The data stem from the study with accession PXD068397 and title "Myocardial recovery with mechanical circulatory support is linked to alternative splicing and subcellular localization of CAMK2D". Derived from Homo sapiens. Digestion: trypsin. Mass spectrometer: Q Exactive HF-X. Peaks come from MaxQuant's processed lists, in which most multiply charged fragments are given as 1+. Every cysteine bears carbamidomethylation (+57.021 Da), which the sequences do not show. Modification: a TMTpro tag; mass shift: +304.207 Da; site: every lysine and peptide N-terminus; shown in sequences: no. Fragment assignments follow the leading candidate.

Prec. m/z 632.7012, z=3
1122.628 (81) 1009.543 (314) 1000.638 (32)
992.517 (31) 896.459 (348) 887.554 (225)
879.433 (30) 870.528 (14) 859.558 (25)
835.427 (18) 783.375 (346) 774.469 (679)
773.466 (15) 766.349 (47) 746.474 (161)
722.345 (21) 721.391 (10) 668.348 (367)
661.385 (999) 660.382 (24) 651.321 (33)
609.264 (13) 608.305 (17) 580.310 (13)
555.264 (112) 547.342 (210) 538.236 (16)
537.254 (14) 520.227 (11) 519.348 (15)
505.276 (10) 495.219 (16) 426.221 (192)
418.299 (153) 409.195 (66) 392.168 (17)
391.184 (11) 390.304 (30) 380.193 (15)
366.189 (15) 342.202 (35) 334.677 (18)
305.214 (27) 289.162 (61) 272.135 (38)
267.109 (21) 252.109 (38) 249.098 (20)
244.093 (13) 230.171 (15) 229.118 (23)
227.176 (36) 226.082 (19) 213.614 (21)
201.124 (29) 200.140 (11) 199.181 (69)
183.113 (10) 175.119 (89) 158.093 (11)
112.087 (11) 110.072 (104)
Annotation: y1 +R 175.12 | y2 +N 289.16 | y3 +H 426.22 | y3^2 213.61 | y4 +Q[Deamidated] 555.26 | y5 +L 668.35 | y5^2 334.68 | y6 +D 783.38 | y7 +L 896.46 | y8 +L 1009.54 | y8^2 505.28 | y9 +L 1122.63 | b1 +L 418.30 | b2 +E 547.34 | b3 +N 661.39 | b4 +L 774.47 | b5 +L 887.55 | b6 +L 1000.64 | y1-NH3 158.09 | y2-NH3 272.14 | y3-NH3 409.20 | y4-H2O 537.25 | y4-NH3 538.24 | y5-NH3 651.32 | y6-NH3 766.35 | y7-NH3 879.43 | y8-NH3 992.52 | b5-NH3 870.53 | a1 390.30 | a2 519.35 | a4 746.47 | a5 859.56 | LL-CO internal 199.18 | LD-CO internal 201.12 | EN-H2O internal 226.08 | LL internal 227.18 | LD internal 229.12 | EN internal 244.09 | HN internal 252.11 | Q[Deamidated]H internal 267.11 | LLD internal 342.20 | LQ[Deamidated]H internal 380.19 | DLQ[Deamidated]H internal 495.22 | imm H 110.07 | imm R-NH3 112.09 | whole tag 305.21
Ranking:
#1 LENLLLLDLQ[Deamidated]HNR, 0.99
Mass error: +0.9 ppm
Explained intensity: 96%
Protein match: Prolargin (PRELP, P51888)
Location: 194-206
Observed mass: 1895.082 Da
Residues the ladder does not order: none